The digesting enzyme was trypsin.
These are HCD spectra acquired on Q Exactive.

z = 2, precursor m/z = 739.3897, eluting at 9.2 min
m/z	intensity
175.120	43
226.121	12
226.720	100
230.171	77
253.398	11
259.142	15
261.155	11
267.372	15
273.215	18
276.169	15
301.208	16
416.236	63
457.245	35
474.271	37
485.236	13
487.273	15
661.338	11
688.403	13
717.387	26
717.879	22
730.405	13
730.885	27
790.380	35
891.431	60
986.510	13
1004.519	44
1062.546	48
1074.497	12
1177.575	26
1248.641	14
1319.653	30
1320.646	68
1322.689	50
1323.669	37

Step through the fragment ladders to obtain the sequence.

In neutral form, the 2+ precursor at m/z 739.3897 has a mass of 1476.765 Da.

y ladder, starting at 19.018 for water plus a proton, read from the C-terminus:
y1 175.120: +156.102 = R
y2 276.169: +101.049 = T
y4 474.271: +198.102 = perhaps P + T (order unknown)
y6 688.403: +214.132 = perhaps L/I + T (order unknown)
y? 1062.546: +374.143 = residues not identified by this step
y? 1177.575: +115.029 = D
From: last y ion; to: whole peptide (MH+); difference: 300.20 = A with the terminal +229.16

b series, N-terminal end first, starting from the mass of a proton (1.007):
b1 301.208: +300.201 = A with the terminal +229.16
b2 416.236: +115.028 = D
b3 487.273: +71.037 = A
b5 661.338: +174.065 = tentatively S + S
b6 790.380: +129.042 = E
b7 891.431: +101.051 = T
b8 1004.519: +113.088 = L/I

What the steps support is [TMT6plex]-ADA<174.065>ETL<198.102>TR; they leave the rest open. Any L could be I.

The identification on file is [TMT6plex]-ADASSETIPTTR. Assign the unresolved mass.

SS weighs 174.064, for the gap of 174.065.
PT weighs 198.100, for the gap of 198.102.
Total: 1476.762 Da calculated, 1476.765 Da from the precursor.

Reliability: 0.90
Peak labels:
y1 175.120
y2 276.169
y4 474.271
y6 688.403
y10 1062.546
y11 1177.575
b1 301.208
b2 416.236
b3 487.273
b5 661.338
b6 790.380
b7 891.431
b8 1004.519
y2-NH3 259.142
y4-NH3 457.245
b8-H2O 986.510
a1 273.215
precursor-NH3++ 730.885
tag ion 230.171